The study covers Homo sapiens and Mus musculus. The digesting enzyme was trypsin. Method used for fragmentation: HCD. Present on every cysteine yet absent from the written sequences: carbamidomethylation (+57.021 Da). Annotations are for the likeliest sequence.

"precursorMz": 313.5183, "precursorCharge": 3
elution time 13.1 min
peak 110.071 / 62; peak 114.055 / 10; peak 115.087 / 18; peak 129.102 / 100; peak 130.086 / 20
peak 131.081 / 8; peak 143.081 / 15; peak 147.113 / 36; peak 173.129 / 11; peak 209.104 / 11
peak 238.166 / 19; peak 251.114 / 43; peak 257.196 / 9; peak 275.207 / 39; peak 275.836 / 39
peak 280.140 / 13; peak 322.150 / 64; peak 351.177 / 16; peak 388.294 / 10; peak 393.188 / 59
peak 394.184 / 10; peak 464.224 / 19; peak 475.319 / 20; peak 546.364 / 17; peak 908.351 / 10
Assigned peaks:
m/z 147.113: y_1 +K
m/z 275.207: y_2 +K
m/z 388.294: y_3 +I
m/z 475.319: y_4 +S
m/z 238.166: y_4²⁺
m/z 546.364: y_5 +A
m/z 275.836: y_8³⁺ +HAA
m/z 114.055: b_1 +[Acetyl]-A
m/z 251.114: b_2 +H
m/z 322.150: b_3 +A
m/z 393.188: b_4 +A
m/z 464.224: b_5 +A
m/z 129.102: y_1-H2O
m/z 130.086: y_1-NH3
m/z 257.196: y_2-H2O
m/z 115.087: int. AA-CO
m/z 143.081: int. AA
m/z 209.104: int. HA
m/z 280.140: int. HAA
m/z 351.177: int. HAAA
m/z 110.071: immonium H
Sequences that fit:
  [Acetyl]-AHAAASIKK, 99%
PTMs: acetylation on the N-terminus
Formula: C41H71N13O12
Theoretical neutral mass: 937.5345 Da
Share of listed intensity explained: 94%
Bond coverage: 8 of 8
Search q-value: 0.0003
Taxon: Mus musculus